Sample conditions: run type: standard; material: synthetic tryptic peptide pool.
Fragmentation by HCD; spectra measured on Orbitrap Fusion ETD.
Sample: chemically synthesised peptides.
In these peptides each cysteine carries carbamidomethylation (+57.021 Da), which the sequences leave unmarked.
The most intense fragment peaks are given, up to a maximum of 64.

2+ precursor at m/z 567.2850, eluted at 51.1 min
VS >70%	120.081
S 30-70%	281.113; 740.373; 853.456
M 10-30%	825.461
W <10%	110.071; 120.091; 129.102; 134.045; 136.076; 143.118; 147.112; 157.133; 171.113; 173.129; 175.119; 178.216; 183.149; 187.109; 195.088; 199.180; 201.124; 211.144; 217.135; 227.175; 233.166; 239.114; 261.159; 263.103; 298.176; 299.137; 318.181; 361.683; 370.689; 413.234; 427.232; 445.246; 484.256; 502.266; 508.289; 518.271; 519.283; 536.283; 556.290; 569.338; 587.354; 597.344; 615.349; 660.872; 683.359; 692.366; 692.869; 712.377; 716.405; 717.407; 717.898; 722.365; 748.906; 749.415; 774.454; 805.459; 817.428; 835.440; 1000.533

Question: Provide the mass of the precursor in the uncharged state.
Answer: 1132.555 Da = 2 × (m/z − 1.00728).

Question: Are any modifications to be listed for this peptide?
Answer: No, none to report.

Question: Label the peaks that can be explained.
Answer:
* 110.071 = H immonium
* 120.081 = F immonium
* 134.045 = y1+
* 143.118 = int(GI-CO)
* 171.113 = int(GI)
* 173.129 = int(SI-CO)
* 201.124 = int(SI)
* 233.166 = int(IF-CO)
* 239.114 = b2+
* 261.159 = int(IF)
* 263.103 = y2-H2O+
* 281.113 = y2+
* 298.176 = int(PSI)
* 318.181 = int(IFG)
* 361.683 = b7-H2O++
* 370.689 = b7++
* 427.232 = b8++
* 445.246 = int(PSIF)
* 502.266 = int(PSIFG)
* 508.289 = a5+
* 518.271 = b5-H2O+
* 519.283 = b5-H2O+ 13C
* 536.283 = b5+
* 615.349 = int(PSIFGI)
* 712.377 = a7+
* 722.365 = b7-H2O+
* 740.373 = b7+
* 825.461 = a8+
* 835.440 = b8-H2O+
* 853.456 = b8+
* 1000.533 = b9+

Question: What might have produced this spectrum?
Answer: THPSIFGIFD, probability 99%

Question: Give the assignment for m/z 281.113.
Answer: The annotation at m/z 281.113 is y2+, which stands for the last 2 residues (FD), charge 1+.